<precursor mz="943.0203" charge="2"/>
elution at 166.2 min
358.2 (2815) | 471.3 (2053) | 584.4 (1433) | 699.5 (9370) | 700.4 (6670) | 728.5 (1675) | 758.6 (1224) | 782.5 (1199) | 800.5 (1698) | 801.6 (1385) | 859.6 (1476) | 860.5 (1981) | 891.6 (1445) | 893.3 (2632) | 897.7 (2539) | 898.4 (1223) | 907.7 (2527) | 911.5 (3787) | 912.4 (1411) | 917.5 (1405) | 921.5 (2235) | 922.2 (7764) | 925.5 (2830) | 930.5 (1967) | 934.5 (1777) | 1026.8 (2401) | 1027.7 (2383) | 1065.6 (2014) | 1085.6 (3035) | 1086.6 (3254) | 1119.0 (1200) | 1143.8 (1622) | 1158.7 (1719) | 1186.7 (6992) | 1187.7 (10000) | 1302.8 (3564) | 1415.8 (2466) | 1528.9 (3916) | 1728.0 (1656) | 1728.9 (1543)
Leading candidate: (tmt)-QILDTPEMPLEITR
Reliability: confident, 99%
Chemical formula: C80[13C]4H142N19[15N]O26S; Calculated monoisotopic mass: 1884.0229 Da; Precursor mass error: +1.6 ppm; Share of listed intensity explained: 32%; Backbone bonds with an ion: 8 of 13; Protein match: Uncharacterized protein C2orf42 (C2orf42, Q9NWW7); Residues: 445-458; Protein's organism: Homo sapiens; Measured neutral mass: 1884.026 Da
Peak labels:
358.2: b1+
471.3: b2+
584.4: b3+
699.5: b4+
728.5: y6+
782.5: b5-H2O+
800.5: b5+
859.6: y7+
897.7: b6+
1026.8: b7+
1085.6: y9+
1186.7: y10+

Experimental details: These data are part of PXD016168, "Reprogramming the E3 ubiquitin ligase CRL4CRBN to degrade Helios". The origin of the sample is Homo sapiens. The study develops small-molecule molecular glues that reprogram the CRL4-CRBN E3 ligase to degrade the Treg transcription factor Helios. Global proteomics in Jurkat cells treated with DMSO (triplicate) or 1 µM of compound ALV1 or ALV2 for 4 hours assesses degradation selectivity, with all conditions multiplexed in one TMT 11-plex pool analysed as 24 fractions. Sample details: run type: fraction series; strain: Jurkat; material: cells; health: T-cell acute lymphoblastic leukemia cell line; time: 4 hours; tmt channels: vehicle (DMSO) x3, ALV1 1 µM, ALV2 1 µM; fraction: 16. Protease used: trypsin. Spectra were acquired by CID fragmentation; the instrument was Orbitrap Fusion Lumos. Fragments were measured at unit resolution, so match them within 0.5 m/z.